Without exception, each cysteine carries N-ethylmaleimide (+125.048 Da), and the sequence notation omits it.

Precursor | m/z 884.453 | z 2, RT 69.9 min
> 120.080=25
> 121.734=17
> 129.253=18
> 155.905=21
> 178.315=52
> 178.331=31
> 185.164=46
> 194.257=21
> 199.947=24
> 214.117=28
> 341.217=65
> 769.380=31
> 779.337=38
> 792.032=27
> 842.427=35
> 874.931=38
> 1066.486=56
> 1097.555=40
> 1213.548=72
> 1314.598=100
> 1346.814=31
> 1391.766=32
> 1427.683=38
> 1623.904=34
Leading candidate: IVQLTFSSLSTEEDAK (prob. 90%)
Modifications: none | Molecular formula: C77H126N18O29 | Intensity explained: 48% | Cleavages seen: 5 of 15 | Protein match: Aminopeptidase (FGENESH: predicted gene_1.624, A0A0K3C7F8) | Location: 873-888 | Protein's organism: Rhodotorula toruloides | Order not fixed by the main ion series: I1-Q3, S7-L9, S10-K16
Labelled peaks:
120.08	immonium F
185.16	a2
341.22	b3
779.34	y7
1066.49	y10
1213.55	y11
1314.60	y12
1427.68	y13

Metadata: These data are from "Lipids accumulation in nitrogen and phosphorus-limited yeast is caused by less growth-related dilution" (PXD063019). The study covers Yarrowia lipolytica and Rhodotorula toruloides. Cleavage enzyme: trypsin. Fragmented by HCD.